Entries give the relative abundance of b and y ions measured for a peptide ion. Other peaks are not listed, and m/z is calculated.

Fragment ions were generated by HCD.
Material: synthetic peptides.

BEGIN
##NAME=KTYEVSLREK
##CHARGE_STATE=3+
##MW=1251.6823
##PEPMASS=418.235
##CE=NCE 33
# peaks
  147.11:272 [y1]
  230.15:37 [b2]
  273.17:17 [y4 2+]
  276.16:19 [y2]
  316.69:75 [y5 2+]
  366.22:63 [y6 2+]
  393.21:58 [b3]
  430.75:44 [y7 2+]
  432.26:145 [y3]
  512.28:78 [y8 2+]
  522.26:124 [b4]
  545.34:248 [y4]
  553.80:43 [b9 2+]
  562.80:151 [y9 2+]
  621.32:32 [b5]
  632.37:999 [y5]
  731.44:570 [y6]
  860.48:500 [y7]
  1023.55:52 [y8]
END

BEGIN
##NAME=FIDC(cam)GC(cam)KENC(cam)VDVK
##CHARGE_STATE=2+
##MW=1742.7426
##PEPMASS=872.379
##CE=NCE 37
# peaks
  147.11:903 [y1]
  246.18:999 [y2]
  261.16:415 [b2]
  361.21:430 [y3]
  376.19:313 [b3]
  620.31:137 [y5]
  684.79:166 [y11 2+]
  734.35:175 [y6]
  742.30:130 [y12 2+]
  863.39:117 [y7]
  991.49:155 [y8]
  1124.45:117 [b9]
END

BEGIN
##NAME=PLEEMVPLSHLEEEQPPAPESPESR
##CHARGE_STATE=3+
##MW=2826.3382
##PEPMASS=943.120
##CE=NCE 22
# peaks
  211.14:73 [b2]
  262.15:16 [y2]
  340.19:60 [b3]
  401.19:16 [y7 2+]
  469.23:46 [b4]
  488.25:35 [y4]
  533.76:999 [y10 2+]
  567.29:21 [b10 2+]
  575.28:42 [y5]
  597.79:15 [y11 2+]
  600.27:63 [b5]
  623.83:64 [b11 2+]
  699.34:135 [b6]
  752.87:42 [b13 2+]
  801.37:142 [y7]
  817.39:51 [b14 2+]
  872.41:28 [y8]
  881.42:415 [b15 2+]
  929.95:131 [b16 2+]
  969.46:166 [y9]
  978.47:51 [b17 2+]
  996.51:113 [b9]
  1013.99:87 [b18 2+]
  1065.01:200 [y19 2+]
  1066.52:407 [y10]
  1114.55:34 [y20 2+]
  1180.07:22 [y21 2+]
  1194.57:60 [y11]
  1244.59:32 [y22 2+]
  1309.11:73 [y23 2+]
  1452.66:45 [y13]
  1761.84:123 [b15]
END

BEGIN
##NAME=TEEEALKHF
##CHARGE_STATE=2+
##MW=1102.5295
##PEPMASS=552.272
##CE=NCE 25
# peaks
  166.09:424 [y1]
  231.10:861 [b2]
  303.15:308 [y2]
  360.14:195 [b3]
  431.24:176 [y3]
  437.23:379 [y7 2+]
  469.73:259 [b8 2+]
  489.18:88 [b4]
  501.75:197 [y8 2+]
  544.32:148 [y4]
  560.22:64 [b5]
  615.36:257 [y5]
  673.30:62 [b6]
  744.40:370 [y6]
  873.45:999 [y7]
  1002.49:55 [y8]
END

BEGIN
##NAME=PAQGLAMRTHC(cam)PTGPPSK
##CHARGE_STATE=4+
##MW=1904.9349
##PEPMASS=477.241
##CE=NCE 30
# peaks
  147.11:496 [y1]
  169.10:408 [b2]
  214.63:56 [y4 2+]
  234.14:147 [y2]
  297.16:161 [b3]
  331.20:147 [y3]
  342.19:584 [y7 2+]
  354.18:95 [b4]
  408.53:284 [b11 3+]
  413.21:115 [y11 3+]
  422.21:271 [y8 2+]
  428.25:342 [y4]
  456.89:100 [y12 3+]
  463.75:94 [b9 2+]
  467.26:156 [b5]
  474.56:86 [b13 3+]
  485.27:642 [y5]
  493.57:206 [b14 3+]
  532.28:673 [b10 2+]
  537.27:230 [y15 3+]
  558.27:89 [b16 3+]
  579.96:153 [y16 3+]
  586.32:379 [y6]
  603.63:296 [y17 3+]
  612.29:457 [b11 2+]
  683.37:999 [y7]
  684.83:88 [y12 2+]
  720.35:196 [y13 2+]
  739.85:241 [b14 2+]
  805.40:437 [y15 2+]
  843.40:99 [y8]
END

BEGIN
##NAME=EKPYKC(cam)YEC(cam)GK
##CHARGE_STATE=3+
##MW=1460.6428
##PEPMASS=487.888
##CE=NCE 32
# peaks
  147.11:53 [y1]
  204.13:58 [y2]
  258.14:7 [b2]
  355.20:7 [b3]
  364.16:136 [y3]
  408.65:23 [y6 2+]
  472.70:128 [y7 2+]
  493.21:89 [y4]
  554.23:164 [y8 2+]
  602.76:999 [y9 2+]
  656.27:155 [y5]
  658.28:18 [b10 2+]
  666.81:9 [y10 2+]
  816.30:279 [y6]
  944.40:234 [y7]
  1107.46:110 [y8]
END

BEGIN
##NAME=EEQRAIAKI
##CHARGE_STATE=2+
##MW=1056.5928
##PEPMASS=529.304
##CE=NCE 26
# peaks
  132.10:122 [y1]
  259.09:39 [b2]
  260.20:286 [y2]
  307.65:11 [b5 2+]
  331.23:177 [y3]
  364.19:28 [b6 2+]
  399.71:35 [b7 2+]
  400.26:194 [y7 2+]
  444.32:18 [y4]
  463.76:398 [b8 2+]
  464.78:87 [y8 2+]
  515.36:18 [y5]
  543.25:35 [b4]
  614.29:73 [b5]
  671.46:20 [y6]
  727.37:497 [b6]
  798.41:999 [b7]
  926.51:154 [b8]
END

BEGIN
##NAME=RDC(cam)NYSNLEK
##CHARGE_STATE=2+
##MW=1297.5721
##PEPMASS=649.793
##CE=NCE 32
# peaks
  147.11:470 [y1]
  272.14:64 [b2]
  276.16:290 [y2]
  355.14:109 [b5 2+]
  389.24:117 [y3]
  398.66:66 [b6 2+]
  432.17:26 [b3]
  455.68:41 [b7 2+]
  503.28:53 [y4]
  512.22:147 [b8 2+]
  546.21:223 [b4]
  590.31:57 [y5]
  709.27:269 [b5]
  753.38:23 [y6]
  796.30:253 [b6]
  867.42:12 [y7]
  910.35:999 [b7]
  1023.43:427 [b8]
  1027.45:29 [y8]
  1142.48:10 [y9]
  1152.47:550 [b9]
END

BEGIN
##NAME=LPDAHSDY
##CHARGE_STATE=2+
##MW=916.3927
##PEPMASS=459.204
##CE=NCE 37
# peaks
  182.08:999 [y1]
  211.14:52 [b2]
  297.11:139 [y2]
  384.14:48 [y3]
  402.66:500 [y7 2+]
  521.20:579 [y4]
  592.24:331 [y5]
  707.26:629 [y6]
  804.32:505 [y7]
END

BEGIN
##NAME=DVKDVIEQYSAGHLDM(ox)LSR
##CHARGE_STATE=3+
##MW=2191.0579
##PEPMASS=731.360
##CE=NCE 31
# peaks
  175.12:253 [y1]
  215.10:355 [b2]
  262.15:116 [y2]
  343.20:364 [b3]
  375.24:75 [y3]
  400.21:40 [b7 2+]
  444.22:350 [y7 2+]
  458.22:532 [b4]
  464.24:23 [b8 2+]
  472.73:225 [y8 2+]
  508.25:158 [y9 2+]
  522.27:199 [y4]
  551.77:219 [y10 2+]
  557.29:999 [b5]
  633.30:353 [y11 2+]
  637.30:313 [y5]
  670.38:168 [b6]
  697.33:199 [y12 2+]
  721.85:117 [b13 2+]
  750.38:333 [y6]
  761.85:436 [y13 2+]
  818.39:584 [y14 2+]
  867.93:312 [y15 2+]
  887.44:146 [y7]
  925.44:657 [y16 2+]
  927.48:135 [b8]
  944.46:339 [y8]
  989.49:221 [y17 2+]
  1015.50:196 [y9]
  1102.53:213 [y10]
  1265.59:120 [y11]
  1393.65:43 [y12]
  1522.70:40 [y13]
END

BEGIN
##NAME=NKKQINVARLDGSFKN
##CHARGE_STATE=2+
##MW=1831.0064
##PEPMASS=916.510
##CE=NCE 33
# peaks
  243.15:946 [b2]
  261.16:704 [y2]
  371.24:358 [b3]
  499.30:653 [b4]
  552.28:841 [y5]
  612.38:530 [b5]
  786.44:320 [b14 2+]
  795.44:713 [y14 2+]
  850.48:999 [b15 2+]
  1007.53:566 [y9]
  1220.64:821 [y11]
  1280.74:857 [b11]
  1333.72:904 [y12]
  1461.78:994 [y13]
END

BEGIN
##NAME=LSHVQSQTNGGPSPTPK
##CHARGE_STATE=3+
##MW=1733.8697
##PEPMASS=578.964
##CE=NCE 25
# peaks
  147.11:34 [y1]
  201.12:33 [b2]
  221.64:12 [y4 2+]
  244.17:286 [y2]
  283.16:18 [b5 2+]
  313.68:420 [y6 2+]
  326.67:25 [b6 2+]
  338.18:95 [b3]
  342.19:82 [y7 2+]
  345.21:22 [y3]
  370.70:44 [y8 2+]
  390.70:208 [b7 2+]
  427.72:107 [y9 2+]
  437.25:119 [b4]
  441.23:239 [b8 2+]
  442.27:166 [y4]
  478.25:110 [y10 2+]
  498.25:109 [b9 2+]
  526.76:234 [b10 2+]
  529.30:120 [y5]
  542.28:18 [y11 2+]
  555.27:108 [b11 2+]
  565.31:269 [b5]
  585.79:26 [y12 2+]
  603.80:6 [b12 2+]
  626.35:999 [y6]
  647.31:14 [b13 2+]
  649.82:7 [y13 2+]
  652.34:93 [b6]
  683.37:337 [y7]
  699.35:10 [y14 2+]
  740.39:819 [y8]
  746.36:31 [b15 2+]
  780.40:282 [b7]
  794.89:11 [b16 2+]
  854.44:399 [y9]
  881.45:166 [b8]
  955.48:198 [y10]
  995.49:43 [b9]
  1052.51:32 [b10]
  1109.53:78 [b11]
  1293.62:8 [b13]
END